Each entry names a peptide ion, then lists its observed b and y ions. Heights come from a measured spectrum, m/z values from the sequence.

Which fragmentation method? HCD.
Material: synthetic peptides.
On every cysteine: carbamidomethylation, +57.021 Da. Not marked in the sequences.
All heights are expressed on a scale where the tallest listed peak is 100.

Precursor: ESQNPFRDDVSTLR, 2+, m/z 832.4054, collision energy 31
175.119 / 50 [y1];
575.351 / 100 [y5];
690.378 / 25 [y6];
767.884 / 75 [y13²⁺];
1089.460 / 75 [b9]

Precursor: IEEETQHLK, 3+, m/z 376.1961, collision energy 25
147.113 / 47 [y1];
243.134 / 53 [b2];
260.197 / 43 [y2];
313.685 / 27 [y5²⁺];
372.177 / 3 [b3];
378.206 / 20 [y6²⁺];
397.256 / 50 [y3];
442.727 / 57 [y7²⁺];
507.249 / 100 [y8²⁺];
525.314 / 23 [y4];
626.362 / 57 [y5];
755.405 / 40 [y6];
867.384 / 7 [b7];
884.447 / 3 [y7]

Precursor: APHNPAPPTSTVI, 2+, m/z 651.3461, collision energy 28
132.102 / 6 [y1];
231.170 / 38 [y2];
306.156 / 6 [b3];
391.701 / 4 [b8²⁺];
420.199 / 34 [b4];
442.225 / 38 [b9²⁺];
485.741 / 15 [b10²⁺];
517.252 / 9 [b5];
536.265 / 100 [b11²⁺];
585.799 / 57 [b12²⁺];
588.289 / 91 [b6];
617.350 / 8 [y6];
685.342 / 8 [b7];
714.403 / 57 [y7];
882.493 / 4 [y9];
883.442 / 17 [b9];
970.474 / 17 [b10];
1071.522 / 51 [b11];
1170.590 / 9 [b12]

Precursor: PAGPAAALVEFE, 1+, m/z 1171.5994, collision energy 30
169.097 / 6 [b2];
226.119 / 21 [b3];
295.129 / 3 [y2];
323.171 / 15 [b4];
394.208 / 50 [b5];
465.246 / 71 [b6];
536.283 / 100 [b7];
649.367 / 83 [b8];
748.435 / 42 [b9];
778.398 / 4 [y7];
877.478 / 22 [b10];
946.488 / 3 [y9];
1003.509 / 3 [y10];
1024.546 / 8 [b11]

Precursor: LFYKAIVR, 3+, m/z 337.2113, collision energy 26
175.119 / 10 [y1];
261.160 / 4 [b2];
274.187 / 14 [y2];
293.705 / 25 [y5²⁺];
375.237 / 50 [y6²⁺];
387.271 / 21 [y3];
448.771 / 92 [y7²⁺];
458.309 / 100 [y4];
586.404 / 73 [y5];
623.355 / 2 [b5];
749.467 / 12 [y6]